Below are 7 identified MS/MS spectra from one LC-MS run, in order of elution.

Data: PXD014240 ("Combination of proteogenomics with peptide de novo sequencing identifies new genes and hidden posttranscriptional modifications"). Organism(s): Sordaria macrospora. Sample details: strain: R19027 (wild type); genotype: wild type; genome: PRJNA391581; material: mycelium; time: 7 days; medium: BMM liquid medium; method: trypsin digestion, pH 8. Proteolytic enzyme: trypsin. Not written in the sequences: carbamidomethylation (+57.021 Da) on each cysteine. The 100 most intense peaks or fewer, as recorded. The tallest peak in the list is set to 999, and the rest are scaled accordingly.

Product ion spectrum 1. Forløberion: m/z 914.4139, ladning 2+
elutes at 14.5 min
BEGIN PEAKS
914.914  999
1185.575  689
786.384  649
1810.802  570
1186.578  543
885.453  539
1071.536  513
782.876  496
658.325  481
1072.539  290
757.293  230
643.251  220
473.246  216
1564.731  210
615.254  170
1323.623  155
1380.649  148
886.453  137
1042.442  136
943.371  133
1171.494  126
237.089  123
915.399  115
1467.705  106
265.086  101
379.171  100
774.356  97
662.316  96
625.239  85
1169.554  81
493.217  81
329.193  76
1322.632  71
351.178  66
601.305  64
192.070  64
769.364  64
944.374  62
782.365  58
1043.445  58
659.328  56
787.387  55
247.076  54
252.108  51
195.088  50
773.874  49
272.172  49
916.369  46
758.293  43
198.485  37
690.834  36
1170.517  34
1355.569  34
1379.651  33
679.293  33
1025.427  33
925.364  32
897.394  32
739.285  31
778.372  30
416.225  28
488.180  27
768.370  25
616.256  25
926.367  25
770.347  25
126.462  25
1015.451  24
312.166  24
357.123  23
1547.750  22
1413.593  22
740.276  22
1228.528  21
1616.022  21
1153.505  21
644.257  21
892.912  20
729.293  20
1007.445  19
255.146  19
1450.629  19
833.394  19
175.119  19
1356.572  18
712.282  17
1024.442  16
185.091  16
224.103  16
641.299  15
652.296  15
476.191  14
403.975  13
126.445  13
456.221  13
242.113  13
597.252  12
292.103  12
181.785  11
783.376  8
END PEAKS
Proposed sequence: M(diox)TPSGHNWVQGQGSGPR, probability 85%
Protein match: Elongation factor 3 (SMACR_03040, A0A8S8ZNZ7) | Stretches of unproven order: M1-T2, P3-S4
Fragment ions:
m/z 1185.58: y(11)
m/z 786.38: y(8)
m/z 1186.58: y(11) iso1
m/z 885.45: y(9)
m/z 1071.54: y(10)
m/z 658.33: y(7)
m/z 1072.54: y(10) iso1
m/z 757.29: b(7)
m/z 643.25: b(6)
m/z 473.25: y(5)
m/z 615.25: a(6)
m/z 886.45: y(9) iso1
m/z 1042.44: b(9)
m/z 943.37: b(8)
m/z 237.09: a(2)
m/z 265.09: b(2)
m/z 379.17: internal PSGH
m/z 625.24: b(6)-H2O
m/z 493.22: internal PSGHN
m/z 329.19: y(3)
m/z 1322.63: y(12)
m/z 601.31: y(6)
m/z 769.36: y(8)-NH3
m/z 944.37: b(8) iso1
m/z 1043.45: b(9) iso1
m/z 659.33: y(7) iso1
m/z 787.39: y(8) iso1
m/z 247.08: b(2)-H2O
m/z 252.11: internal HN
m/z 195.09: internal GH
m/z 272.17: y(2)
m/z 758.29: b(7) iso1
m/z 1355.57: b(12)
m/z 1379.65: y(13)
m/z 679.29: internal PSGHNW
m/z 925.36: b(8)-H2O
m/z 739.29: b(7)-H2O
m/z 416.23: y(4)
m/z 488.18: b(5)-H2O
m/z 768.37: y(8)-H2O
m/z 616.26: a(6) iso1
m/z 926.37: b(8)-H2O iso1
m/z 312.17: y(3)-NH3
m/z 644.26: b(6) iso1
m/z 729.29: a(7)
m/z 255.15: y(2)-NH3
m/z 175.12: y(1)
m/z 1356.57: b(12) iso1
m/z 185.09: internal PS
m/z 224.10: internal PSG-H2O
m/z 641.30: y(7)-NH3
m/z 456.22: y(5)-NH3
m/z 242.11: internal PSG

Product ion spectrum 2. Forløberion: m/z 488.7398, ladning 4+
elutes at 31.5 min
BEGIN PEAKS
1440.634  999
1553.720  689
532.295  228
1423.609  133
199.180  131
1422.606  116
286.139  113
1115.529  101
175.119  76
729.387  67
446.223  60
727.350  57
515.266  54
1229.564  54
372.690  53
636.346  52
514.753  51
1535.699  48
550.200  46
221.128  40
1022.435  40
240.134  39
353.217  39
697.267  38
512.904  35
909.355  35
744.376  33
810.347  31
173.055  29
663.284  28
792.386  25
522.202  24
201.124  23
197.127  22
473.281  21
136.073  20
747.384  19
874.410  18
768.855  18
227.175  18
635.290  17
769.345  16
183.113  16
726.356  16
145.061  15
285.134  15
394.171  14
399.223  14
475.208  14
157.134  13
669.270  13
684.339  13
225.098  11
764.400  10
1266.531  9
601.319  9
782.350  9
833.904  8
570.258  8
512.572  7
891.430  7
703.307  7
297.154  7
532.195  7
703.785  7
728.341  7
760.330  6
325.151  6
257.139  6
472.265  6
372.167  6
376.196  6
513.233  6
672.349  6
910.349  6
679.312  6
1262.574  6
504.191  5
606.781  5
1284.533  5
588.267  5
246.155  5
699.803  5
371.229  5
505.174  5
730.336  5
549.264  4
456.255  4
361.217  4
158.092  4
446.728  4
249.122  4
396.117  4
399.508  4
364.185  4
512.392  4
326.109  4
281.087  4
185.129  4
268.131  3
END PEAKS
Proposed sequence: GDIIID(-h2o)GGNSHFPDSNRR, probability 85%
Protein match: 6-phosphogluconate dehydrogenase, decarboxylating (SMACR_02832, A0A8S9A005) | Stretches of unproven order: G1-D2, D6-G8, P13-D14, S15-R17
Fragment ions:
m/z 1440.63: y(13)
m/z 1553.72: y(14)
m/z 532.30: y(4)
m/z 1423.61: y(13)-NH3
m/z 199.18: internal II-CO
m/z 1422.61: y(13)-H2O
m/z 286.14: b(3)
m/z 1115.53: y(9)
m/z 175.12: y(1)
m/z 446.22: y(7)++
m/z 727.35: y(6)-NH3
m/z 515.27: y(4)-NH3
m/z 1229.56: y(10)
m/z 372.69: y(6)++
m/z 514.75: y(8)++
m/z 1535.70: y(14)-H2O
m/z 744.38: y(6)
m/z 173.06: b(2)
m/z 874.41: y(7)-NH3
m/z 768.86: y(14)-NH3++
m/z 227.18: internal II
m/z 635.29: y(11)-NH3++
m/z 726.36: y(6)-H2O
m/z 145.06: a(2)
m/z 285.13: internal HF
m/z 399.22: b(4)
m/z 225.10: internal SH
m/z 833.90: y(15)++
m/z 570.26: internal PDSNR
m/z 891.43: y(7)
m/z 325.15: internal ID(-h2o)GG
m/z 257.14: internal HF-CO
m/z 372.17: internal SHF
m/z 606.78: y(10)-NH3++
m/z 371.23: a(4)
m/z 549.26: y(9)-H2O++
m/z 158.09: y(1)-NH3
m/z 446.73: y(7)++ iso1
m/z 326.11: internal D(-h2o)GGN
m/z 268.13: b(3)-H2O

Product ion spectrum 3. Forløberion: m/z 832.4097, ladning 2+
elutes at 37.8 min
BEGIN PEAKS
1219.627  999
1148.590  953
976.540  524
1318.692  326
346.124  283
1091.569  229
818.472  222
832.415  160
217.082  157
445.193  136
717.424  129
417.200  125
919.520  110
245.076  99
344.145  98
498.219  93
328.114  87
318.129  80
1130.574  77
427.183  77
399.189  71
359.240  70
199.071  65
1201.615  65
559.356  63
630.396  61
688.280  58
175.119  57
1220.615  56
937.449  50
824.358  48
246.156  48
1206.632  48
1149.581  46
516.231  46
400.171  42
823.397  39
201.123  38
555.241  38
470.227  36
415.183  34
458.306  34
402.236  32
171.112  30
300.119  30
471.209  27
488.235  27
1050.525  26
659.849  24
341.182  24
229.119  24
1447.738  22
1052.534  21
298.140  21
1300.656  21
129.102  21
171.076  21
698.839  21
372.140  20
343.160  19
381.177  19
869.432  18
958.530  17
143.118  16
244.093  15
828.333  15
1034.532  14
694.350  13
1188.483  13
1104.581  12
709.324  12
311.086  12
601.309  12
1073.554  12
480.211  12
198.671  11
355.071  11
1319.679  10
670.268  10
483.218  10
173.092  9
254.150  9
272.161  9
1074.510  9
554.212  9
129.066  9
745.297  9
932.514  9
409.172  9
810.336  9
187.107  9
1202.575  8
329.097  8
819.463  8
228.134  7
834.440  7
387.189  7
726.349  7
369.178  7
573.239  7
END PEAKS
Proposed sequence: TN(deam)EVAGDGTTSATVLAR, probability 98%
Protein match: Heat shock protein 60 (SMACR_02337, A0A8S8ZTK5) | Stretches of unproven order: T1-N2
Fragment ions:
m/z 1219.63: y(13)
m/z 1148.59: y(12)
m/z 976.54: y(10)
m/z 1318.69: y(14)
m/z 346.12: b(3)
m/z 1091.57: y(11)
m/z 818.47: y(8)
m/z 832.42: precursor++
m/z 217.08: b(2)
m/z 445.19: b(4)
m/z 717.42: y(7)
m/z 417.20: a(4)
m/z 919.52: y(9)
m/z 245.08: internal N(deam)E
m/z 344.15: internal N(deam)EV
m/z 498.22: b(5)-H2O
m/z 328.11: b(3)-H2O
m/z 318.13: a(3)
m/z 1130.57: y(12)-H2O
m/z 427.18: b(4)-H2O
m/z 359.24: y(3)
m/z 199.07: b(2)-H2O
m/z 1201.62: y(13)-H2O
m/z 559.36: y(5)
m/z 630.40: y(6)
m/z 688.28: b(7)
m/z 175.12: y(1)
m/z 246.16: y(2)
m/z 516.23: b(5)
m/z 823.40: precursor-H2O++
m/z 201.12: internal TV
m/z 555.24: b(6)-H2O
m/z 415.18: internal N(deam)EVA
m/z 458.31: y(4)
m/z 171.11: internal VA
m/z 488.24: a(5)
m/z 659.85: y(14)++
m/z 229.12: internal EV
m/z 1447.74: y(15)
m/z 343.16: internal VAGD
m/z 958.53: y(10)-H2O
m/z 143.12: internal VA-CO
m/z 244.09: internal AGD
m/z 828.33: b(9)-H2O
m/z 601.31: y(13)-H2O++
m/z 1073.55: y(11)-H2O
m/z 670.27: b(7)-H2O
m/z 173.09: internal AT
m/z 254.15: internal ATV-H2O
m/z 272.16: internal ATV
m/z 129.07: internal AG
m/z 745.30: b(8)
m/z 329.10: b(3)-NH3
m/z 228.13: internal VAG

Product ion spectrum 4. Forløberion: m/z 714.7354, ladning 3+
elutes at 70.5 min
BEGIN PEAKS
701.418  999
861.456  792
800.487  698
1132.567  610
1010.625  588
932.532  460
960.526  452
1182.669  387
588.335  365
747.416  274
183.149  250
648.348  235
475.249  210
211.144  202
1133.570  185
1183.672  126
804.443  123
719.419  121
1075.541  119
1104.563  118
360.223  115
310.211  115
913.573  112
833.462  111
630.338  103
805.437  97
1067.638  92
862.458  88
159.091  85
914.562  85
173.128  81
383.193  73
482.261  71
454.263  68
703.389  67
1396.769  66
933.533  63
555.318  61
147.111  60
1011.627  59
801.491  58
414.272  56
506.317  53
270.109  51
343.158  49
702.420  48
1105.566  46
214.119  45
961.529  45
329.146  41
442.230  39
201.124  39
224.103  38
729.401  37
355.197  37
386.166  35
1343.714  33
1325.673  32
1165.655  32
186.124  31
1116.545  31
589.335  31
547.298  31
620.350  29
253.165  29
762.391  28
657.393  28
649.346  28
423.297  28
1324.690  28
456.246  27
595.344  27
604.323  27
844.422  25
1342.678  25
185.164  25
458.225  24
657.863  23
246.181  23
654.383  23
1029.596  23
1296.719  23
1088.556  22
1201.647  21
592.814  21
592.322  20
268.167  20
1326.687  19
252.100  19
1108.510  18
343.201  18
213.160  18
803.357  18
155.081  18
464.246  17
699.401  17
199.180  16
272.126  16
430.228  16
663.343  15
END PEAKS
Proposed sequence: IRYNTVGGVN(deam)GPLVILDNVK, probability 99%
Protein match: Vacuolar proton pump subunit B (SMACR_06242, A0A8S8ZRD6) | Stretches of unproven order: I1-N4
Fragment ions:
m/z 701.42: y(6)
m/z 861.46: b(8)
m/z 800.49: y(7)
m/z 1132.57: b(11)
m/z 1010.63: y(9)
m/z 932.53: a(9)
m/z 960.53: b(9)
m/z 1182.67: y(11)
m/z 588.34: y(5)
m/z 747.42: b(6)
m/z 183.15: internal PL-CO
m/z 648.35: b(5)
m/z 475.25: y(4)
m/z 211.14: internal PL
m/z 1133.57: b(11) iso1
m/z 1183.67: y(11) iso1
m/z 804.44: b(7)
m/z 719.42: a(6)
m/z 1075.54: b(10)
m/z 360.22: y(3)
m/z 310.21: internal PLV
m/z 913.57: y(8)
m/z 833.46: a(8)
m/z 630.34: b(5)-H2O
m/z 1067.64: y(10)
m/z 862.46: b(8) iso1
m/z 173.13: internal TV-CO
m/z 383.19: internal N(deam)GPL
m/z 933.53: a(9) iso1
m/z 147.11: y(1)
m/z 1011.63: y(9) iso1
m/z 801.49: y(7) iso1
m/z 270.11: internal N(deam)GP
m/z 343.16: internal LDN
m/z 702.42: y(6) iso1
m/z 214.12: internal NV
m/z 961.53: b(9) iso1
m/z 329.15: internal DNV
m/z 442.23: internal LDNV
m/z 201.12: internal TV
m/z 729.40: b(6)-H2O
m/z 1325.67: b(13)-NH3
m/z 1165.66: y(11)-NH3
m/z 186.12: internal NV-CO
m/z 589.34: y(5) iso1
m/z 547.30: b(4)
m/z 620.35: a(5)
m/z 253.17: b(2)-NH3
m/z 649.35: b(5) iso1
m/z 423.30: internal PLVI
m/z 1324.69: b(13)-H2O
m/z 456.25: internal ILDN
m/z 844.42: b(8)-NH3
m/z 185.16: internal LV-CO
m/z 458.23: y(4)-NH3
m/z 246.18: y(2)
m/z 268.17: internal GPL
m/z 1326.69: b(13)-NH3 iso1
m/z 343.20: y(3)-NH3
m/z 213.16: internal LV
m/z 155.08: internal GP
m/z 272.13: internal GVN(deam)
m/z 663.34: b(13)-NH3++

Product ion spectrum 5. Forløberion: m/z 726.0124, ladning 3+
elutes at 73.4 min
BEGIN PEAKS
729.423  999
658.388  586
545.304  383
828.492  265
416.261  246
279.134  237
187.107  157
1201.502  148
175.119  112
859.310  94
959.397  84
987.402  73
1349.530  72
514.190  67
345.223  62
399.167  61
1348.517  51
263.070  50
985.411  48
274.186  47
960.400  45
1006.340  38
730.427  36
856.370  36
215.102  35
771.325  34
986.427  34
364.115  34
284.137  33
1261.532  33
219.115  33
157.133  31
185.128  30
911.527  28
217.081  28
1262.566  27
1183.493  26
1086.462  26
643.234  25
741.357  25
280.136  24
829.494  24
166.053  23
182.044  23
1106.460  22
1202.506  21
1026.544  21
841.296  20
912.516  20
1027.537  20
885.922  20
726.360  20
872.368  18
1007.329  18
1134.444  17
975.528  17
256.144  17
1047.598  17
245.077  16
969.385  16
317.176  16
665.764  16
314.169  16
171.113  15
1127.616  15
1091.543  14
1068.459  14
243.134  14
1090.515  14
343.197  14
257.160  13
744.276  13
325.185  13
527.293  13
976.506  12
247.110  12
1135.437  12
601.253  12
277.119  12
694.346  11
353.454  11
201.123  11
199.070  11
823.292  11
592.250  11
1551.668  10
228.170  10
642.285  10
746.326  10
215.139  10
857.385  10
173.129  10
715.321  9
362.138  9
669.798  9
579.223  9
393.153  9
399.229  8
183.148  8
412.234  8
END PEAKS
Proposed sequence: DVKPWDDETDM(ox)VALEAAVR, probability 99%
Protein match: Elongation factor 1-beta (SMACR_07431, A0A8S8ZQ80) | Specificity: one end was not made by the enzyme | Stretches of unproven order: D1-V2, P4-D6, D7-T9
Fragment ions:
m/z 729.42: y(7)
m/z 658.39: y(6)
m/z 545.30: y(5)
m/z 828.49: y(8)
m/z 416.26: y(4)
m/z 187.11: a(2)
m/z 1201.50: b(10)
m/z 175.12: y(1)
m/z 514.19: internal PWDD
m/z 345.22: y(3)
m/z 399.17: internal PWD
m/z 263.07: internal DM(ox)
m/z 274.19: y(2)
m/z 730.43: y(7) iso1
m/z 215.10: b(2)
m/z 364.12: internal TDM(ox)
m/z 284.14: internal PW
m/z 219.12: internal M(ox)V-CO
m/z 157.13: internal AL-CO
m/z 185.13: internal AL
m/z 911.53: y(9)-CH4SO
m/z 217.08: internal TD
m/z 1183.49: b(10)-H2O
m/z 1086.46: b(9)
m/z 643.23: internal PWDDE
m/z 741.36: b(6)
m/z 829.49: y(8) iso1
m/z 1202.51: b(10) iso1
m/z 872.37: b(15)-NH3++
m/z 975.53: y(9)
m/z 256.14: internal PW-CO
m/z 245.08: internal DE
m/z 665.76: b(11)-H2O++
m/z 314.17: internal ALE
m/z 171.11: internal VA
m/z 1068.46: b(9)-H2O
m/z 243.13: internal LE
m/z 343.20: b(3)
m/z 257.16: y(2)-NH3
m/z 325.19: b(3)-H2O
m/z 527.29: y(5)-H2O
m/z 247.11: internal M(ox)V
m/z 601.25: b(10)++
m/z 199.07: internal TD-H2O
m/z 592.25: b(10)-H2O++
m/z 228.17: internal VK
m/z 215.14: internal LE-CO
m/z 362.14: internal DM(ox)V
m/z 399.23: y(4)-NH3
m/z 412.23: internal KPW

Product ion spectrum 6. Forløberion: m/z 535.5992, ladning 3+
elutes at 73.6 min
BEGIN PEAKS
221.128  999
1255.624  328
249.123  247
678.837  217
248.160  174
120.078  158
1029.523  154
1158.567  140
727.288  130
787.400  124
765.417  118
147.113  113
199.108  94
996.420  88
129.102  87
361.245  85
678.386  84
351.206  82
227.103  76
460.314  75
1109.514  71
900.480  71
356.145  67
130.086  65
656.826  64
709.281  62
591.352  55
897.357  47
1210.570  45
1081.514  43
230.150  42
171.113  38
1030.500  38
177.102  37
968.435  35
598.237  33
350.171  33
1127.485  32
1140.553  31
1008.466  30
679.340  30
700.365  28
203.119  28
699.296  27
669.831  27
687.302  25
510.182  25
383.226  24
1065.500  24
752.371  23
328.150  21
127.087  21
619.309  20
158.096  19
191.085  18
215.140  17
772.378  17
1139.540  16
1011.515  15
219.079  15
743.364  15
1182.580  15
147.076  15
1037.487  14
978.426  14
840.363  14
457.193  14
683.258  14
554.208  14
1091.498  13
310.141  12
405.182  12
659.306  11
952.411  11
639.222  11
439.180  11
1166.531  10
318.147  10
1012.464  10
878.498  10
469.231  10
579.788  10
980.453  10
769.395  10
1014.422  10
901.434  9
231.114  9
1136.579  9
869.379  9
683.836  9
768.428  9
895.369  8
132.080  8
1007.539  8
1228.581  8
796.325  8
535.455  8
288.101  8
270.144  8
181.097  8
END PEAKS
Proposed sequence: TFTPEEISSMVLTK + a sodium ion in place of a proton (+21.982 Da) (site open), probability 90%
Protein match: Heat shock protein 70 (SMACR_08900, A0A8S8ZGZ7)
Fragment ions:
m/z 221.13: a(2)
m/z 1255.62: y(11)
m/z 249.12: b(2)
m/z 678.84: y(12)++
m/z 248.16: y(2)
m/z 120.08: F immonium
m/z 1158.57: y(10)
m/z 727.29: b(6)
m/z 765.42: y(7)
m/z 147.11: y(1)
m/z 199.11: internal TP
m/z 996.42: b(9)-H2O
m/z 129.10: y(1)-H2O
m/z 361.25: y(3)
m/z 678.39: y(6)
m/z 460.31: y(4)
m/z 130.09: y(1)-NH3
m/z 709.28: b(6)-H2O
m/z 591.35: y(5)
m/z 230.15: y(2)-H2O
m/z 171.11: internal TP-CO
m/z 350.17: b(3)
m/z 1140.55: y(10)-H2O
m/z 679.34: y(12)++ iso1
m/z 699.30: a(6)
m/z 669.83: y(12)-H2O++
m/z 752.37: y(13)++
m/z 619.31: y(11)-H2O++
m/z 191.09: internal SM-CO
m/z 215.14: internal LT
m/z 219.08: internal SM
m/z 743.36: y(13)-H2O++
m/z 405.18: internal SSMV
m/z 318.15: internal SMV
m/z 878.50: y(8)
m/z 579.79: y(10)++
m/z 231.11: b(2)-H2O
m/z 1007.54: y(9)
m/z 181.10: internal TP-H2O

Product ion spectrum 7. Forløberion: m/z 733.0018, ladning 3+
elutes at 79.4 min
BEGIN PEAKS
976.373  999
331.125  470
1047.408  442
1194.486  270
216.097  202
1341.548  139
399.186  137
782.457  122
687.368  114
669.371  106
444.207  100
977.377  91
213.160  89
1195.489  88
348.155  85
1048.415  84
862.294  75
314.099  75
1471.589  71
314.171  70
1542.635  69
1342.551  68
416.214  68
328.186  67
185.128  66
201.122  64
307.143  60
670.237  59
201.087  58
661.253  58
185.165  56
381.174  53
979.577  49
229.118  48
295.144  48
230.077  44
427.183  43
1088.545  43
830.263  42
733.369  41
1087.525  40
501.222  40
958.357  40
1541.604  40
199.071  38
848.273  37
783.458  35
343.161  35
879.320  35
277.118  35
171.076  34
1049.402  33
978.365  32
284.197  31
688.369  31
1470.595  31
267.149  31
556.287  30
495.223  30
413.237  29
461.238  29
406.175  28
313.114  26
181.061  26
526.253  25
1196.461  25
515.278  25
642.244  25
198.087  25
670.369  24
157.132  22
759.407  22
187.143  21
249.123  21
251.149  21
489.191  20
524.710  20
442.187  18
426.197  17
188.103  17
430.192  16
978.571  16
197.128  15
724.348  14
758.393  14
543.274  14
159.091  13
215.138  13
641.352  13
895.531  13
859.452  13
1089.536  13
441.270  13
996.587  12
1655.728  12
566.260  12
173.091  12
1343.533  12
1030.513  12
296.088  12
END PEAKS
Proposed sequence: TNDIVLAEFFAPW(diox)CGHCK, probability 90%
Protein match: Protein disulfide-isomerase (SMACR_00384, A0A8S8ZR77) | Stretches of unproven order: T1-N2, L6-A7, G15-H16, C17-K18
Fragment ions:
m/z 976.37: y(7)
m/z 331.13: b(3)
m/z 1047.41: y(8)
m/z 1194.49: y(9)
m/z 216.10: b(2)
m/z 1341.55: y(10)
m/z 444.21: b(4)
m/z 977.38: y(7) iso1
m/z 213.16: internal IV
m/z 1195.49: y(9) iso1
m/z 348.16: internal AEF
m/z 1048.42: y(8) iso1
m/z 862.29: y(6)-NH3
m/z 314.10: b(3)-NH3
m/z 314.17: internal LAE
m/z 1342.55: y(10) iso1
m/z 416.21: a(4)
m/z 328.19: internal DIV
m/z 185.13: internal LA
m/z 201.12: internal DI-CO
m/z 307.14: y(2)
m/z 670.24: internal PW(diox)CGH
m/z 201.09: internal AE
m/z 661.25: y(5)
m/z 185.17: internal IV-CO
m/z 229.12: internal DI
m/z 295.14: internal FF
m/z 230.08: internal ND
m/z 427.18: b(4)-NH3
m/z 830.26: internal PW(diox)CGHC
m/z 501.22: y(4)
m/z 199.07: b(2)-NH3
m/z 343.16: internal NDI
m/z 879.32: y(6)
m/z 277.12: internal EF
m/z 284.20: internal VLA
m/z 1470.60: y(11)
m/z 267.15: internal FF-CO
m/z 495.22: internal AEFF
m/z 413.24: internal VLAE
m/z 461.24: internal LAEF
m/z 313.11: b(3)-H2O
m/z 526.25: b(5)-NH3
m/z 515.28: a(5)
m/z 198.09: b(2)-H2O
m/z 157.13: internal LA-CO
m/z 249.12: internal EF-CO
m/z 426.20: b(4)-H2O
m/z 188.10: a(2)
m/z 543.27: b(5)
m/z 159.09: W immonium
m/z 441.27: internal DIVL
m/z 173.09: internal AE-CO